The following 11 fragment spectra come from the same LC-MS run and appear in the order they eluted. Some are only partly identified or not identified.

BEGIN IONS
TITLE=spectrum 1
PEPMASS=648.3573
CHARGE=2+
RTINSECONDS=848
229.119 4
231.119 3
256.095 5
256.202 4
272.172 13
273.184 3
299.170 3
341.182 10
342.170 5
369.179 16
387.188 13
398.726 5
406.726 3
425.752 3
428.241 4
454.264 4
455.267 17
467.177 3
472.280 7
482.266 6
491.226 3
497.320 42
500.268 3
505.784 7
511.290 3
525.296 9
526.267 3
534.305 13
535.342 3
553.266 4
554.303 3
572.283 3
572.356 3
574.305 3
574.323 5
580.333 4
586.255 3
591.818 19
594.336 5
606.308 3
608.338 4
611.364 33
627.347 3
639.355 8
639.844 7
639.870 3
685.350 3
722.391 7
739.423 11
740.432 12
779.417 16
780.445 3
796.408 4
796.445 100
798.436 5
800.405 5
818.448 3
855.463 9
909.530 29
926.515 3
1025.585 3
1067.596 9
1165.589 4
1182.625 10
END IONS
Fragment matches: b2 (229.119) | y2 (272.172) | int. IGQ (299.170) | b4-H2O (369.179) | b4 (387.188) | y7++ (398.726) | y8++ (455.267) | a5 (472.280) | b5-H2O (482.266) | y4 (497.320) | b5 (500.268) | y10-H2O++ (525.296) | y10++ (534.305) | y11++ (591.818) | y5-NH3 (594.336) | y5 (611.364) | p-H2O++ (639.355) | p-NH3++ (639.844) | b7 (685.350) | y6-NH3 (722.391) | y6 (739.423) | y7-NH3 (779.417) | y7 (796.445) | y8 (909.530) | y10 (1067.596) | y11-NH3 (1165.589) | y11 (1182.625)
Best hit: LDGTIGQNPKPR (confident, 99%)
Calculated mass: 1294.6993 Da
Backbone bonds with an ion: 8 of 11
Order taken from the database: G3-T4, P9-K10, P11-R12

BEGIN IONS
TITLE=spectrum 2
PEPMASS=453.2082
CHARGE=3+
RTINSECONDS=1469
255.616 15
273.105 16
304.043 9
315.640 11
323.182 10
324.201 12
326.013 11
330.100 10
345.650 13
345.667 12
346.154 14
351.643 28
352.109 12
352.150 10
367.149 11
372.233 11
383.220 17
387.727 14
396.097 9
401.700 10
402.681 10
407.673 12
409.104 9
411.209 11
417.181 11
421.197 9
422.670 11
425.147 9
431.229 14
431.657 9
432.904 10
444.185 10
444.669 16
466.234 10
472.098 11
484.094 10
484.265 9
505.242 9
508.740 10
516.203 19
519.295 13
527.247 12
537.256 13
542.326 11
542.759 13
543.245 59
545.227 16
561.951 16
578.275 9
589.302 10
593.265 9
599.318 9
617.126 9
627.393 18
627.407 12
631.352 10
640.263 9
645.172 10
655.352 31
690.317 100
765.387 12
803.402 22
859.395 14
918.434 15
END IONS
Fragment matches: y5++ (345.667) | y3 (383.220) | int. LFC[Carbamidomethyl] (421.197) | int. FC[Carbamidomethyl]HA (516.203) | y4 (543.245) | y5 (690.317) | y6 (803.402) | y7 (918.434)
Best hit: NNGGPDLFC[Carbamidomethyl]HAR (probable, 90%)
Calculated mass: 1356.5993 Da
Backbone bonds with an ion: 5 of 11
Order taken from the database: N1-P5, H10-R12

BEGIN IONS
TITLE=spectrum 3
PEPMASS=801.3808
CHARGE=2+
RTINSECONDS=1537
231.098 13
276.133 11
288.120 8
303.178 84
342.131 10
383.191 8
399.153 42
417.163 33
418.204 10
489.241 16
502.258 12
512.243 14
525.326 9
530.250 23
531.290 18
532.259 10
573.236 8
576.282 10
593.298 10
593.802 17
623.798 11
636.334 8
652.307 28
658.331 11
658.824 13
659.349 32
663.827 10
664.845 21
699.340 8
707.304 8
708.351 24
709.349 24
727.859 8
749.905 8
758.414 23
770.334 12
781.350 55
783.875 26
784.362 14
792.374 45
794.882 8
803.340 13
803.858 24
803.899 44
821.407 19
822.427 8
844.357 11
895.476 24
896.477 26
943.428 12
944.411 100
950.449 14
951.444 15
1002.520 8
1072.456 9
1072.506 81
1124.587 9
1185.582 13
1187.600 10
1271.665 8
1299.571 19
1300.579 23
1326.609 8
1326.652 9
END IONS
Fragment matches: b2 (276.133) | y2 (303.178) | y3 (418.204) | y4 (531.290) | y5 (659.349) | y12++ (663.827) | b7 (707.304) | y13++ (727.859) | y6 (758.414) | p-H2O++ (792.374) | b8 (844.357) | y7 (895.476) | y7 M+1 (896.477) | b9 (943.428) | y10 (1124.587) | b12 (1299.571) | b12 M+1 (1300.579) | y12 (1326.652)
Best hit: FQSDGTAHVQIDQR (probable, 90%)
Calculated mass: 1600.7594 Da
Backbone bonds with an ion: 9 of 13
Order taken from the database: S3-D4, G5-A7, Q13-R14

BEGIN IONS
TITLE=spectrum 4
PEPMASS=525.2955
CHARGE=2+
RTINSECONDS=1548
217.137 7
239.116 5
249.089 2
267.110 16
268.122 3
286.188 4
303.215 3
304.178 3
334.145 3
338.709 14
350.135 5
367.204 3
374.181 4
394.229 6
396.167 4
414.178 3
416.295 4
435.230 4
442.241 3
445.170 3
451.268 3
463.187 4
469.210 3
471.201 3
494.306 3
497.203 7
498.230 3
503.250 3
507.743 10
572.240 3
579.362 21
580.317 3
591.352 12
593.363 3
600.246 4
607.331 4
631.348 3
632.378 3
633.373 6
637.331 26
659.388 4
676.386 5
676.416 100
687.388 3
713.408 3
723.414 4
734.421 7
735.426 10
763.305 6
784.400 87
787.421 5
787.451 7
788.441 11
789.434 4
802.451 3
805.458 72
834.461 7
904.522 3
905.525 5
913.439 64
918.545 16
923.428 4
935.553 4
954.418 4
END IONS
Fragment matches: a2 (217.137) | y2-NH3 (286.188) | y2 (303.215) | y5++ (338.709) | y6-H2O++ (394.229) | y3 (416.295) | int. IEPY (503.250) | y4 (579.362) | y5-NH3 (659.388) | y5 (676.416) | y6-H2O (787.451) | y6-NH3 (788.441) | y6 (805.458) | y7 (918.545)
Best hit: MIEPYLKR (confident, 99%)
Calculated mass: 1048.5739 Da
Backbone bonds with an ion: 6 of 7
Order taken from the database: K7-R8

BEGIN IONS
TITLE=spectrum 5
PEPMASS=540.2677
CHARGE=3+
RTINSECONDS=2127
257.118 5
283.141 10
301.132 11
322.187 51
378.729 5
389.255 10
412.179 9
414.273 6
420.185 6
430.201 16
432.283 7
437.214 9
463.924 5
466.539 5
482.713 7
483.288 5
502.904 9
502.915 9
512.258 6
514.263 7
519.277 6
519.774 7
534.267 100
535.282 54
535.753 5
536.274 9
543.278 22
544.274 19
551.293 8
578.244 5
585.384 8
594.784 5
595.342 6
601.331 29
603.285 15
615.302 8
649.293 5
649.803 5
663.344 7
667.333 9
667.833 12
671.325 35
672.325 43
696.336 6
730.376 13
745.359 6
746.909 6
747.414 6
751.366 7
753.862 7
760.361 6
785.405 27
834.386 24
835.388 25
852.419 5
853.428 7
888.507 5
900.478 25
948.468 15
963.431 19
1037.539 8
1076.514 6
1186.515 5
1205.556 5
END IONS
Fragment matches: int. YH (301.132) | y2 (322.187) | y3-NH3 (420.185) | y3 (437.214) | y4 (534.267) | b5 (543.278) | y9++ (603.285) | y10++ (667.333) | y10++ M+1 (667.833) | y5 (671.325) | b7 (785.405) | y6 (834.386) | y6 M+1 (835.388) | b8 (948.468) | y7 (963.431) | y8 (1076.514) | y9 (1205.556)
Best hit: LGDKEIEYHPDFR (confident, 99%)
Calculated mass: 1617.7787 Da
Backbone bonds with an ion: 9 of 12
Order taken from the database: L1-D3, F12-R13

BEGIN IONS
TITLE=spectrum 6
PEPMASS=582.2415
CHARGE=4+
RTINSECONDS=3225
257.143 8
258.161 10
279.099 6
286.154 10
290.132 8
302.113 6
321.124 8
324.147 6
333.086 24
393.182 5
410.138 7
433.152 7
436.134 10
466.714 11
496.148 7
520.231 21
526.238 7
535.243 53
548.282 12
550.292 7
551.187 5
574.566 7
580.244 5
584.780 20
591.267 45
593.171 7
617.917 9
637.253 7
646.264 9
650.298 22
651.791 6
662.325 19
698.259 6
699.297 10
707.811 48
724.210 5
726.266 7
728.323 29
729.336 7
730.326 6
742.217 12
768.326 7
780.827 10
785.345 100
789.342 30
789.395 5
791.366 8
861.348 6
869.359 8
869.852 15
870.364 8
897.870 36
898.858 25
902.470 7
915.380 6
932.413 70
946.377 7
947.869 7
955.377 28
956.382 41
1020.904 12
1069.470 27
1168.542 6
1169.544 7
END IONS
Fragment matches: a2 (258.161) | int. YD (279.099) | b2 (286.154) | int. DGC[Carbamidomethyl] (333.086) | y7++ (393.182) | int. YDM (410.138) | int. WMD (433.152) | y8++ (466.714) | int. DGC[Carbamidomethyl]Y (496.148) | y4 (520.231) | y9++ (535.243) | y10++ (584.780) | y5 (591.267) | y16+++ (637.253) | y11++ (650.298) | y12-NH3++ (699.297) | y12++ (707.811) | y6 (728.323) | y7-NH3 (768.326) | y13-NH3++ (780.827) | y7 (785.345) | y13++ (789.342) | y14++ (869.359) | y15++ (897.870) | y8-NH3 (915.380) | y8 (932.413) | y16-H2O++ (946.377) | y16++ (955.377) | y17++ (1020.904) | y9 (1069.470) | y10 (1168.542) | y10 M+1 (1169.544)
Best hit: VWMDGC[Carbamidomethyl]YDMVHFGHANAC[Carbamidomethyl]R (confident, 99%)
Calculated mass: 2324.9336 Da
Backbone bonds with an ion: 14 of 18
Order taken from the database: V1-W2, N16-R19

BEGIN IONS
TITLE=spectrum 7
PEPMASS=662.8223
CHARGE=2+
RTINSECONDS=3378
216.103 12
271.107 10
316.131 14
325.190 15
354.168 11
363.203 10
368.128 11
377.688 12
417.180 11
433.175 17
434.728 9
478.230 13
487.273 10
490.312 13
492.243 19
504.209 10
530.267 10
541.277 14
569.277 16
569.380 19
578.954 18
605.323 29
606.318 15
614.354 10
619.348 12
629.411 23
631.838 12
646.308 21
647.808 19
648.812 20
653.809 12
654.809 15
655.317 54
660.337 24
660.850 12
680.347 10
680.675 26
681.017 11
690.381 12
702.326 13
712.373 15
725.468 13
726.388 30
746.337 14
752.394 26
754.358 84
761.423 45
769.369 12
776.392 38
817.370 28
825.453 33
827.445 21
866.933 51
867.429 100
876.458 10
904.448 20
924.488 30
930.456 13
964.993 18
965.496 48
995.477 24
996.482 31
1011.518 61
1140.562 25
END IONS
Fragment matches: y3 (363.203) | y4 (492.243) | y5 (605.323) | p-H2O++ (653.809) | y6 (752.394) | y7 (867.429) | y8 (995.477)
Best hit: ETVQDFIESTR (confident, 99%)
Calculated mass: 1323.6307 Da
Backbone bonds with an ion: 6 of 10
Order taken from the database: E1-V3, S9-R11

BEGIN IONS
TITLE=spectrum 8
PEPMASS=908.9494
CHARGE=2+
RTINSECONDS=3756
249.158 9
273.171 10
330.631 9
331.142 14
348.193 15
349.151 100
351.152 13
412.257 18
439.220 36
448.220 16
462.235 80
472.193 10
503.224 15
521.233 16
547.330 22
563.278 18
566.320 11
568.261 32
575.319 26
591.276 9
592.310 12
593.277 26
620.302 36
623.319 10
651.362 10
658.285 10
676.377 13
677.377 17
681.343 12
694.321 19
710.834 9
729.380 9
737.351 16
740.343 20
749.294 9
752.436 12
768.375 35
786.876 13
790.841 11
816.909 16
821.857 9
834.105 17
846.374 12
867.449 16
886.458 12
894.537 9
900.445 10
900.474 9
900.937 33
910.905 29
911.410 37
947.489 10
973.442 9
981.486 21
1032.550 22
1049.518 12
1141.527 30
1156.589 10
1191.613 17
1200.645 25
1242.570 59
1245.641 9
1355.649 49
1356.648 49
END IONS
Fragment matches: b3-H2O (331.142) | int. AYI (348.193) | b3 (349.151) | y3 (439.220) | b4 (462.235) | y4 (568.261) | b5 (575.319) | b6 (676.377) | y5 (681.343) | y6 (768.375) | y7 (867.449) | p-NH3++ (900.445) | y8 (981.486) | b9 (1049.518) | y9 (1141.527) | y10 (1242.570) | y11 (1355.649) | y11 M+1 (1356.648)
Best hit: NAYILTC[Carbamidomethyl]NVSLEYEK (confident, 99%)
Calculated mass: 1815.8713 Da
Backbone bonds with an ion: 10 of 14
Order taken from the database: N1-Y3, Y13-K15

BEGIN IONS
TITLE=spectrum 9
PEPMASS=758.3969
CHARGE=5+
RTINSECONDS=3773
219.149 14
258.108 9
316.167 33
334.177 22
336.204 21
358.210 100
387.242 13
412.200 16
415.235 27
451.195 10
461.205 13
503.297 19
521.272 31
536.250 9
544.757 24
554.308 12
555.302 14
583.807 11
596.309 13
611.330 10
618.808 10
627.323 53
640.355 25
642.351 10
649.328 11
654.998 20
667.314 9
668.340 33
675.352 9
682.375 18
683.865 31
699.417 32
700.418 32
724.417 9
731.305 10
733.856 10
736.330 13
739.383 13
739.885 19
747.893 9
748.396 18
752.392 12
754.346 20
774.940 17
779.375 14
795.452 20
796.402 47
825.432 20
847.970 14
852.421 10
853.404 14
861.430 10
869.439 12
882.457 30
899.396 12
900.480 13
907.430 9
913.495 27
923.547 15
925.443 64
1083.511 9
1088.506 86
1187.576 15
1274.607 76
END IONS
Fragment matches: b3 (336.204) | int. PWQ (412.200) | y4 (503.297) | b5 (554.308) | y10++ (555.302) | y11++ (583.807) | b6 (611.330) | y12-NH3++ (618.808) | y12++ (627.323) | y5 (640.355) | y18+++ (654.998) | y13-NH3++ (675.352) | b7 (682.375) | y13++ (683.865) | b13++ (724.417) | y14-NH3++ (739.383) | y14-NH3++ M+1 (739.885) | y14++ (747.893) | b14++ (774.940) | b8 (795.452) | y7 (825.432) | y23+++ (861.430) | y16++ (869.439) | y8 (882.457) | b16++ (913.495) | b9 (923.547)
Best hit: VVHFAGALKPWQLTYNPQNEQLSGNLGGQHTVQR (confident, 99%)
Calculated mass: 3786.9343 Da
Backbone bonds with an ion: 20 of 33
Order taken from the database: V1-H3, F4-A5, P10-W11, Q12-L13, Y15-N16, P17-Q18, N19-E20, N25-L26, G28-Q29, T31-R34

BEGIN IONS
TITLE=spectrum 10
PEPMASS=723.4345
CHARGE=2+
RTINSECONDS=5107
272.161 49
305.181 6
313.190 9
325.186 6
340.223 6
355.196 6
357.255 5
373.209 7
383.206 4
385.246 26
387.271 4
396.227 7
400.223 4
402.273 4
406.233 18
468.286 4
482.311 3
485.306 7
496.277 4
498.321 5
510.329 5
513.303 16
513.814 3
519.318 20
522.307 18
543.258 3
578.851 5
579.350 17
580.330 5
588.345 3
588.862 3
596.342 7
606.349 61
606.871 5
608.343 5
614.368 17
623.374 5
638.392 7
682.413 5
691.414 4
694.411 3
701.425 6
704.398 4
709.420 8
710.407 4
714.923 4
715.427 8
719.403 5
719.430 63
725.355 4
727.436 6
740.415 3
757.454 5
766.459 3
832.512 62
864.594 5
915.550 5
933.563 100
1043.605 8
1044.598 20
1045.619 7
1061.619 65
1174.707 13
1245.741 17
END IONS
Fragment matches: b3 (272.161) | y3 (305.181) | int. ALQ (313.190) | int. SLTA (373.209) | b4 (385.246) | y4 (406.233) | a5 (485.306) | b5-NH3 (496.277) | b5 (513.303) | y5 (519.318) | y10-H2O++ (522.307) | y11-H2O++ (578.851) | y11-NH3++ (579.350) | b6-H2O (596.342) | y6 (606.349) | y12-H2O++ (614.368) | y12++ (623.374) | y7-H2O (701.425) | b7-H2O (709.420) | b7-NH3 (710.407) | p-NH3++ (714.923) | y7 (719.430) | b7 (727.436) | y8 (832.512) | y9-H2O (915.550) | y9 (933.563) | y10-H2O (1043.605) | y10-NH3 (1044.598) | y10 (1061.619) | y11 (1174.707) | y12 (1245.741)
Best hit: SLALQTLISLTASK (possible, 50%); else SLALQTLLSITASK (possible, 50%)

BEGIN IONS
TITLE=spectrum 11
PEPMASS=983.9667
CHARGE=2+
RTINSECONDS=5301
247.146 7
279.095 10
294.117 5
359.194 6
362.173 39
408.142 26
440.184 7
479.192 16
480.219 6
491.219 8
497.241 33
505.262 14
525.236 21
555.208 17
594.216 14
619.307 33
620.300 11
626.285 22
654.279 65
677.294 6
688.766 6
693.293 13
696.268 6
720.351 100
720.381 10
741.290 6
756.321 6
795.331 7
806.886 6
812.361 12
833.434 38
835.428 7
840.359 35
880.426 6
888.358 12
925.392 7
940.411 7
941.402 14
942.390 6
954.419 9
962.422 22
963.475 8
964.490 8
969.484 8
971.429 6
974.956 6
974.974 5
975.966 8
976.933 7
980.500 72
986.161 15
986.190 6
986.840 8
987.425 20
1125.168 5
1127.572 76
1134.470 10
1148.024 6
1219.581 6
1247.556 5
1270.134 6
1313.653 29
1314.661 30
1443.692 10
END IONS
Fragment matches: b2 (247.146) | int. DY (279.095) | y3-NH3 (359.194) | b3 (362.173) | int. DYE (408.142) | int. YEW (479.192) | a4 (497.241) | y4 (505.262) | b4 (525.236) | int. DYEW (594.216) | y5 (619.307) | a5 (626.285) | b5 (654.279) | y6 (720.351) | a6 (812.361) | y7 (833.434) | b6 (840.359) | y8-NH3 (963.475) | p-H2O++ (974.956) | y8 (980.500) | b7 (987.425) | y9 (1127.572) | y10 (1313.653) | y10 M+1 (1314.661)
Best hit: FVDYEWFFITNEQTK (confident, 99%)
Calculated mass: 1965.9149 Da
Backbone bonds with an ion: 10 of 14
Order taken from the database: F1-V2, E12-K15

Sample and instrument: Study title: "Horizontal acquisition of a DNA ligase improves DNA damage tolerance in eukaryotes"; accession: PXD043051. The sample was taken from Adineta vaga. Conditions of this sample: material: whole animal soluble protein extract. Digestion protease: trypsin. The instrument was timsTOF Pro.